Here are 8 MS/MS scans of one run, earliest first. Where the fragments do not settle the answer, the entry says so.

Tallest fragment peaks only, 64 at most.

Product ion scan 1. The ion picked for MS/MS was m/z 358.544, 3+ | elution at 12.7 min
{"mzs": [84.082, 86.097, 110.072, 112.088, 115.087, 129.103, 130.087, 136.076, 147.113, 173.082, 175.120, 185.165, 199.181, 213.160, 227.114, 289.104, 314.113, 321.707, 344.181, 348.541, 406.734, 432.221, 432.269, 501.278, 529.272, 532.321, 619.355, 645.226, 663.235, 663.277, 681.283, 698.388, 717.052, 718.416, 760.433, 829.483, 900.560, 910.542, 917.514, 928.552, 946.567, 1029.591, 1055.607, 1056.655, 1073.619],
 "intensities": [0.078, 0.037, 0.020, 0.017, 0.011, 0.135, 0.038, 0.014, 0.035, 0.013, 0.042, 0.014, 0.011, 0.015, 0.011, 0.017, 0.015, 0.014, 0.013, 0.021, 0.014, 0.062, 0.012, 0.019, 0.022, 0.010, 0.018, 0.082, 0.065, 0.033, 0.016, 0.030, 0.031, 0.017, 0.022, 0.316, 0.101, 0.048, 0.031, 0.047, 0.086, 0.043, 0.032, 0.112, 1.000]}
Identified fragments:
86.097	imm. L/I
112.088	imm. R-NH3
175.120	y1+
227.114	b2-NH3+
321.707	y5++
432.221	b4+
432.269	y3+
501.278	a5+
529.272	b5+
1073.619	precursor+
Best candidate: SRTSPITRR, 0.75; alternatively something unlisted, 0.25

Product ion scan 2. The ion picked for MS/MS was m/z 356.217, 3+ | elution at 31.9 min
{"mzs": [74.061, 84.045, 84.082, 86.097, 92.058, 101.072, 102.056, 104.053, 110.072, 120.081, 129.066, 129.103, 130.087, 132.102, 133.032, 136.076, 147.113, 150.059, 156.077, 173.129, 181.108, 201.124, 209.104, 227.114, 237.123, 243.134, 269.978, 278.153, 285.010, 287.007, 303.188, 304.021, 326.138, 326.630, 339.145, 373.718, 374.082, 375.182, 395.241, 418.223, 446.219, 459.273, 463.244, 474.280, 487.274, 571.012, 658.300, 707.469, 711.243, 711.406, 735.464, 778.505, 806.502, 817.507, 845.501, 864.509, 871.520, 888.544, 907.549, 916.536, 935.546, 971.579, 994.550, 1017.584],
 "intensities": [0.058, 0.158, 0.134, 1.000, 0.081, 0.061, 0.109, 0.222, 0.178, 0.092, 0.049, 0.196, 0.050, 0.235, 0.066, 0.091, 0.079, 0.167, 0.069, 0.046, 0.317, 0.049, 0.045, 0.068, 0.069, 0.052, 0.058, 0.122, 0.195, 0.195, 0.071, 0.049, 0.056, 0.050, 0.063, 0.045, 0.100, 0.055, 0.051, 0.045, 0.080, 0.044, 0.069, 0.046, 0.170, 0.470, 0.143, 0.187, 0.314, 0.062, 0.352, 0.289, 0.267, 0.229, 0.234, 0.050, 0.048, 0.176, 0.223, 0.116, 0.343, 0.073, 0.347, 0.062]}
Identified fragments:
74.061	imm. T
84.045	imm. E-H2O
84.082	imm. K-NH3
86.097	imm. L/I
102.056	imm. E
110.072	imm. H
132.102	y1+
243.134	y2-H2O+
395.241	b7-NH3++
459.273	b8-H2O++
707.469	a6+
735.464	b6+
778.505	a7+
806.502	b7+
907.549	a8+
935.546	b8+
Best candidate: LRTKVHAEL, 0.40; alternatively something unlisted, 0.60

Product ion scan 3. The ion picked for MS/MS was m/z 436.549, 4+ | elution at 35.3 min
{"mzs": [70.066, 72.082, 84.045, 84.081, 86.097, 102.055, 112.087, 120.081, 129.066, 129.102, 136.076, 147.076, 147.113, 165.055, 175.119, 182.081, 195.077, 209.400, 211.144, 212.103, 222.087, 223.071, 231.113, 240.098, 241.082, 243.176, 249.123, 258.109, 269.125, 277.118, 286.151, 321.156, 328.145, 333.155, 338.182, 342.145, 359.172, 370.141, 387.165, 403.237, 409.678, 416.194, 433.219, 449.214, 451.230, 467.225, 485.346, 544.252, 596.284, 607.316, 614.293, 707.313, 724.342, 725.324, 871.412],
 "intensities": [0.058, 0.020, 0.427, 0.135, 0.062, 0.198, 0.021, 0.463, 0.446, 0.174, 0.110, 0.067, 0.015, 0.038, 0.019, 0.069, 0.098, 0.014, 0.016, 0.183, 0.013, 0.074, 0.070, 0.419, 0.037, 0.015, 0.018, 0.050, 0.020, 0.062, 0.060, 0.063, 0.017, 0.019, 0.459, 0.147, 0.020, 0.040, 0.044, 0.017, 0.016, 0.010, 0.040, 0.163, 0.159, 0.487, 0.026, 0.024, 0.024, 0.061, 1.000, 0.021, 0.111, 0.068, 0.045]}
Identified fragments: none made
Best candidate: no reliable match

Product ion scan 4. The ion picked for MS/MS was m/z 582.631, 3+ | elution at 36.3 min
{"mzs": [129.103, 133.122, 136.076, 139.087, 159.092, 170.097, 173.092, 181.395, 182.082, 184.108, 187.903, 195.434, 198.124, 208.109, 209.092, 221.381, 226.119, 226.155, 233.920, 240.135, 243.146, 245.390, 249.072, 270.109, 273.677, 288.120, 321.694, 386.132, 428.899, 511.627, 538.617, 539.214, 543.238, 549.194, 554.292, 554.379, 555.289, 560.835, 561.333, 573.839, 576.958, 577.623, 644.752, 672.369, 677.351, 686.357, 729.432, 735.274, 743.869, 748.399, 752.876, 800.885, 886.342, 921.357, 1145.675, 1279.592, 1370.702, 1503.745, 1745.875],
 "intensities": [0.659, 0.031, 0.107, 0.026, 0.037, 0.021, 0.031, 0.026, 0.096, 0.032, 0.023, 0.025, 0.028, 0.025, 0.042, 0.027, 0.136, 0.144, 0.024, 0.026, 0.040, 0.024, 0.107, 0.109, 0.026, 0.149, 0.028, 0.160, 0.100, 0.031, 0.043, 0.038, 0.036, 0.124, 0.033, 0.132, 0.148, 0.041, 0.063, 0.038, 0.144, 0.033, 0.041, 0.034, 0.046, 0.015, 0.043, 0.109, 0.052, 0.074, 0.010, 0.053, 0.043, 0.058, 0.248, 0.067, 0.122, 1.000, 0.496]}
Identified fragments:
136.076	imm. Y
159.092	imm. W
226.119	b2-NH3+
243.146	b2+
249.072	y2+
386.132	y3+
549.194	y4+
576.958	precursor-NH3+++
672.369	b10-NH3++
735.274	y5+
743.869	y11-NH3++
800.885	y12-NH3++
921.357	y6+
1503.745	y11+
1745.875	precursor+
Best candidate: KNPKKTKWWYHDD, 0.98

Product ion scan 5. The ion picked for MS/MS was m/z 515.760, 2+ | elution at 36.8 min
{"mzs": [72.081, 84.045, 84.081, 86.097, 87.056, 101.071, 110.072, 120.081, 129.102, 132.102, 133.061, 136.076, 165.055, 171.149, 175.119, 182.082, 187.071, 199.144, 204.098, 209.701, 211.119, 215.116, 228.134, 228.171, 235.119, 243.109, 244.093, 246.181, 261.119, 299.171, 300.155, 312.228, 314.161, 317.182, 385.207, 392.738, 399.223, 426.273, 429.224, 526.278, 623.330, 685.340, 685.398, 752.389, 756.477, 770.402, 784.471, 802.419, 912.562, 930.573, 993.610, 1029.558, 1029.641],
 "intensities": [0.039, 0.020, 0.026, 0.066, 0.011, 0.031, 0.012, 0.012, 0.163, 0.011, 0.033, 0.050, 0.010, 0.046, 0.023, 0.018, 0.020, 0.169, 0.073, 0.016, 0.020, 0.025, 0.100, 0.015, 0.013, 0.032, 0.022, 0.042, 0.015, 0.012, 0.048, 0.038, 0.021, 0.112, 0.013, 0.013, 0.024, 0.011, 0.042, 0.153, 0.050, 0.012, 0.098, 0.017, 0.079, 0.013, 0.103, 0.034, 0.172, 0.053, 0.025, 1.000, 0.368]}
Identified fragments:
84.045	imm. Q-NH3
87.056	imm. N
101.071	imm. Q
110.072	imm. H
120.081	imm. F
133.061	y1+
215.116	b4++
235.119	b2+
243.109	y2-H2O+
244.093	y2-NH3+
261.119	y2+
314.161	b3-H2O+
429.224	b4+
526.278	b5+
623.330	b6+
752.389	b7-H2O+
770.402	b7+
Best candidate: HPPPPPFQN, 0.90

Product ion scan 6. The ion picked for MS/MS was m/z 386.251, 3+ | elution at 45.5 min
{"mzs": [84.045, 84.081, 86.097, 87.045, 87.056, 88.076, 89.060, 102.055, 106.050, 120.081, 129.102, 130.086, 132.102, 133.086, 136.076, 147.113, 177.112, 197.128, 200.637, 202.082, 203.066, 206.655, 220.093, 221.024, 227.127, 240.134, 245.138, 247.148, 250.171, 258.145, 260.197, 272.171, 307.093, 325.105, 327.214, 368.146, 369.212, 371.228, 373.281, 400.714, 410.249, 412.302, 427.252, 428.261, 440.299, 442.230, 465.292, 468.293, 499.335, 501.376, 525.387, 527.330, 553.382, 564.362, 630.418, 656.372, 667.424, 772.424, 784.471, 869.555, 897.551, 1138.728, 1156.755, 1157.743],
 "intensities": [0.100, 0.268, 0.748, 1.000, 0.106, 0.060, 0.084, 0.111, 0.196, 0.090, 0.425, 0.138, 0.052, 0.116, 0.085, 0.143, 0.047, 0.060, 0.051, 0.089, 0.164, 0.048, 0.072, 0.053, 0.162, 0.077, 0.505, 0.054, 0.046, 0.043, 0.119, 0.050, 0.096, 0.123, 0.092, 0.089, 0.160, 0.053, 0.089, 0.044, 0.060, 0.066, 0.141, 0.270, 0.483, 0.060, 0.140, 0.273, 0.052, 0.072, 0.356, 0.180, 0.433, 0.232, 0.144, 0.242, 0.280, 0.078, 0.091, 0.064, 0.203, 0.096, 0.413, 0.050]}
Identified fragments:
84.045	imm. E-H2O
84.081	imm. K-NH3
86.097	imm. L/I
102.055	imm. E
129.102	y1-H2O+
130.086	y1-NH3+
147.113	y1+
260.197	y2+
327.214	b3+
371.228	internal-EKI
373.281	y3+
410.249	b4-H2O+
428.261	b4+
499.335	a5+
501.376	y4+
527.330	b5+
630.418	y5+
656.372	b6+
784.471	b7+
869.555	a8+
897.551	b8+
Best candidate: GRITVEKIIK, 0.98

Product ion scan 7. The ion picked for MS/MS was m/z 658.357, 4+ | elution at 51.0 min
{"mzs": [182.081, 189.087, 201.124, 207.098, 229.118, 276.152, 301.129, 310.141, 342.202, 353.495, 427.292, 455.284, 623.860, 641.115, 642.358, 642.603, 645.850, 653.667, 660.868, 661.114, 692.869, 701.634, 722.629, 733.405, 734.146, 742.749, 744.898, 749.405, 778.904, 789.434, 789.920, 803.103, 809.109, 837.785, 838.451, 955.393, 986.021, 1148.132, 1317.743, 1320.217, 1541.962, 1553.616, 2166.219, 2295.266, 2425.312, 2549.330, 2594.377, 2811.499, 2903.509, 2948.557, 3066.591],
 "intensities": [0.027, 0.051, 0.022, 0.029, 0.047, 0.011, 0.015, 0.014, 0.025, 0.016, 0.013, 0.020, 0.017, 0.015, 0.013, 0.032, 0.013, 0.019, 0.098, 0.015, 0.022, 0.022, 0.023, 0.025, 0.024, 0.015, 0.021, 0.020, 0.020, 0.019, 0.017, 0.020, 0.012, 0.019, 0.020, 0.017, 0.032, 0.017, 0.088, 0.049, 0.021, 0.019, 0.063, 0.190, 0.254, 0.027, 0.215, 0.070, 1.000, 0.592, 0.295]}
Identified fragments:
189.087	y2-H2O+
201.124	a2+
207.098	y2+
229.118	b2+
342.202	b3+
427.292	a4+
455.284	b4+
837.785	b22+++
1148.132	b20++
2166.219	b19+
2295.266	b20+
Best candidate: IDIILKKKKSKDHFGLEGDEEST, 0.90

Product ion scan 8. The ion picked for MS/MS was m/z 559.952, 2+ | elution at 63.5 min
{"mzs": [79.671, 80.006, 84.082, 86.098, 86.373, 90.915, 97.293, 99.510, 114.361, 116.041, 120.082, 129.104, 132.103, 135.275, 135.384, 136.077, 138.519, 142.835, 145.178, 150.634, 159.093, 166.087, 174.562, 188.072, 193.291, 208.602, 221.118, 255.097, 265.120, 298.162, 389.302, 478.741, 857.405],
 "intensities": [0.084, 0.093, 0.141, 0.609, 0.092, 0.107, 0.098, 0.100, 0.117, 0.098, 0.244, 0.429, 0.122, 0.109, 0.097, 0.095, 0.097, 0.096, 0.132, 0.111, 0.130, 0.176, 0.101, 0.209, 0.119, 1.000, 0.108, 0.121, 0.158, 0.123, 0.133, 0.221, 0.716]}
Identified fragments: none made
Best candidate: no peptide assigned

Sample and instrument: Sample origin: Homo sapiens. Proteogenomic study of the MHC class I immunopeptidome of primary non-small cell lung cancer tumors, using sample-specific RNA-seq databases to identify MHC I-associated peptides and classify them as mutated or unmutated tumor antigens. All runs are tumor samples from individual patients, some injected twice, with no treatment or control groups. Sample details: material: lung tumor tissue; clinical group: non-small cell lung carcinoma; extract: MHC class I immunoprecipitation (W6/32), eluted peptides. Measurement was carried out with no protease digestion. Acquired on orbitrap.